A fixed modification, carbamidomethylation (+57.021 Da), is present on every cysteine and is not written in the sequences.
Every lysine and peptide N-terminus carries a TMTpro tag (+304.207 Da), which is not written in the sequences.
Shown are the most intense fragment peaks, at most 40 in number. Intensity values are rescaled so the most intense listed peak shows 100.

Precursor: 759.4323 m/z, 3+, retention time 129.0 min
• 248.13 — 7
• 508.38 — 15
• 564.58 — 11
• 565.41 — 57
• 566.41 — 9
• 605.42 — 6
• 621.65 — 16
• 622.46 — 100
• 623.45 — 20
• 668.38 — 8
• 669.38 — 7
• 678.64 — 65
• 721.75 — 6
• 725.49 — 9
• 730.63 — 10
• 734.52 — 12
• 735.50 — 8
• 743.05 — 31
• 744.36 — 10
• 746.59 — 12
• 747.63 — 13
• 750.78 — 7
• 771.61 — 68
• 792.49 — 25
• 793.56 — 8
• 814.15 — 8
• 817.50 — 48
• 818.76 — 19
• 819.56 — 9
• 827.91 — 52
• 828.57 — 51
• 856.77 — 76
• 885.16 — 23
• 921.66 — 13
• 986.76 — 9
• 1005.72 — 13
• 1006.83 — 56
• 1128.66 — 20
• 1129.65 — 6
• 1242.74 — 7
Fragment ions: nothing assigned
Call: unidentified

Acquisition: The origin of the sample is Homo sapiens. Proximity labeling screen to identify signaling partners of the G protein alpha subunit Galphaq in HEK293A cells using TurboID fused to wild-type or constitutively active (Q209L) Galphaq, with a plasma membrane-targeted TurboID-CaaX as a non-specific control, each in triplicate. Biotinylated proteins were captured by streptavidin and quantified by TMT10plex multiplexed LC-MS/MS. The sample was digested using trypsin. Spectra were acquired by CID fragmentation; the instrument was Orbitrap Fusion. Fragment tolerance: 0.5 m/z.